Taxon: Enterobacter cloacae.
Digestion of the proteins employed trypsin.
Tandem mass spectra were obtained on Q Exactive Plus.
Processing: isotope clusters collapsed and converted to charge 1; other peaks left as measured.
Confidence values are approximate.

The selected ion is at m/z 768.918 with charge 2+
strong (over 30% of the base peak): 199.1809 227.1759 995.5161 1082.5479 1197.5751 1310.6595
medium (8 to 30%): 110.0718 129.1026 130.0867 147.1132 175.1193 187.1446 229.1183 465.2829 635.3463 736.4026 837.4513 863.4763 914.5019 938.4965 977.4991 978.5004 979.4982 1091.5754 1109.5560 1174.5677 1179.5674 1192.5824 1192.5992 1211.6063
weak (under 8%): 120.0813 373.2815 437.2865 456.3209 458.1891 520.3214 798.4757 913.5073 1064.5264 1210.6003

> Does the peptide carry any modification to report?
No modifications to list.

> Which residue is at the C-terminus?
R, that is, arginine.

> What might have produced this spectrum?
IILDSGTTTFEIAR, 0.99

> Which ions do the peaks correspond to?
120.0813 → imm F
175.1193 → y1
199.1809 → a2
227.1759 → b2
229.1183 → int LD
635.3463 → y5
736.4026 → y6
837.4513 → y7
938.4965 → y8
977.4991 → y9-H2O
995.5161 → y9
1082.5479 → y10
1179.5674 → y11-H2O
1197.5751 → y11
1310.6595 → y12